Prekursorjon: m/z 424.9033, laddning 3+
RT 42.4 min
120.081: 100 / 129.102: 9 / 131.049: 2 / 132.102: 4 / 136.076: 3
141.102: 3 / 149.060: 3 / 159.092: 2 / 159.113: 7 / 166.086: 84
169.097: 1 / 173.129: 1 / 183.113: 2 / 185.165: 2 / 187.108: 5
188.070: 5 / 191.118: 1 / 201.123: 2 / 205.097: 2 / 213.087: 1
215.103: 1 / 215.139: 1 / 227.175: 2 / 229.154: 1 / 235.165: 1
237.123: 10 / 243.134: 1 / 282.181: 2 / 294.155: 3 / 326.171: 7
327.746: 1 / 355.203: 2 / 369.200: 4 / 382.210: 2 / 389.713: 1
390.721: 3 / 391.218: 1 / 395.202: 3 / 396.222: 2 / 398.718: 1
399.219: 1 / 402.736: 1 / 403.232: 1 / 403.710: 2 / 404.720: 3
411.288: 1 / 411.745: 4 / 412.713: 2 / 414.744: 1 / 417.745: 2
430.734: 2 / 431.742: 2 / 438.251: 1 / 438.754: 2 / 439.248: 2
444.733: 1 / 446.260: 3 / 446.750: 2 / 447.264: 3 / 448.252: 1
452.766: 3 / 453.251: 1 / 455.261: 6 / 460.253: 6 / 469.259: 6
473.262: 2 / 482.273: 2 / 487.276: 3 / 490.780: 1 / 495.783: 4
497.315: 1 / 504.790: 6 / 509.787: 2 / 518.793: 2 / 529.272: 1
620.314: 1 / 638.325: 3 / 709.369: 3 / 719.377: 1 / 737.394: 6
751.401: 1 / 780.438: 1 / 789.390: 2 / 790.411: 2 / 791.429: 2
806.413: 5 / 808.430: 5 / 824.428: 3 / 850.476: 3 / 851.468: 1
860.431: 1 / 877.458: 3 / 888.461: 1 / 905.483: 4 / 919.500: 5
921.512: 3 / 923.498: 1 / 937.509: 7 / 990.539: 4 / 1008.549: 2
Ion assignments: {"120.081": "immonium F", "129.102": "a2", "159.113": "internal SV-28", "166.086": "y1", "169.097": "internal SV-18", "173.129": "internal LS-28", "183.113": "internal LS-18", "187.108": "internal SV", "201.123": "internal LS", "215.103": "internal DV", "237.123": "y2", "294.155": "b3", "369.200": "b7(2+)", "395.202": "b4", "460.253": "b9-18(2+)", "469.259": "b9(2+)", "509.787": "b10-18(2+)", "518.793": "b10(2+)", "620.314": "b6-18", "638.325": "b6", "719.377": "b7-18", "737.394": "b7", "850.476": "b8", "919.500": "b9-18", "937.509": "b9"}
First choice: VGHTKDVLSVAF
Confidence in the match: high
Modified residues: none
Elemental formula: C58H93N15O17
Precursor mass error: +0.5 ppm
Share of listed intensity explained: 62%
Organism: Homo sapiens
Precursor neutral mass: 1271.688 Da

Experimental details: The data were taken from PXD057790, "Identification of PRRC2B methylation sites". The sample analysed here came from Homo sapiens. The study asks whether arginines in the RG-rich regions of the human RNA-binding protein PRRC2B are methylated. HA-tagged PRRC2B was immunoprecipitated from transfected HEK 293T cells, digested with chymotrypsin and analysed by LC-MS/MS to map methylated arginines. Anti-HA immunoprecipitation from HEK 293T cells; S-trap digestion with chymotrypsin, reduction and alkylation, Oasis HLB cleanup; nanoAcquity nanoLC on Q Exactive Plus, DDA Top10; Proteome Discoverer search for arginine methylation. Sample conditions: strain: HEK 293T; extract: chymotrypsin digest. The peptides result from digestion with chymotrypsin. Fragmented using HCD.